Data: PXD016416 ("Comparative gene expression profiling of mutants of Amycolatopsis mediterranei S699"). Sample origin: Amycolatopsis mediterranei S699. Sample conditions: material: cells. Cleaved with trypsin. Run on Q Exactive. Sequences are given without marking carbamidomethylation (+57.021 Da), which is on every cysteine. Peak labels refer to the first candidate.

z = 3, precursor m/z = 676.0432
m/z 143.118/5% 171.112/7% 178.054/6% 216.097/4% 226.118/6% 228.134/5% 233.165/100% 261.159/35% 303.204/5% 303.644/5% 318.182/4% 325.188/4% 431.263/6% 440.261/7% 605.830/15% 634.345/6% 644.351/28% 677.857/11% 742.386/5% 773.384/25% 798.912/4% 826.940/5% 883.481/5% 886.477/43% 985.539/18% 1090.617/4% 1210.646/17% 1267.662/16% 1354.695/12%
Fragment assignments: 303.204 is y3 +GVK | 440.261 is y4 +H | 644.351 is y6 +GF | 773.384 is y7 +E | 886.477 is y8 +I | 985.539 is y9 +V | 1210.646 is y11 +PQ | 605.830 is y11(2+) | 1267.662 is y12 +G | 634.345 is y12(2+) | 1354.695 is y13 +S | 677.857 is y13(2+) | 826.940 is y17(2+) | 883.481 is y18(2+) +L | 261.159 is b2 +FI | 431.263 is b4 +LG | 233.165 is a2 | 143.118 is int LG-CO | 171.112 is int LG | 216.097 is int GAS | 226.118 is int PQ | 228.134 is int QV | 325.188 is int PQV
Possible peptides:
- FILGLGASGPQVIEGFHGVK, probability 99%
Modified residues: none
Molecular formula: C95H148N24O25
Calculated mass: 2025.1047 Da
Error: +1.5 ppm
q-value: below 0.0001
Source protein: Oxidoreductase (RAM_15125, A0A9R0NVR0)
Location: 87-106
Observed mass: 2025.108 Da
Residues whose order the peaks leave open: F1-I2, L5-A7, P10-Q11, G15-F16, G18-K20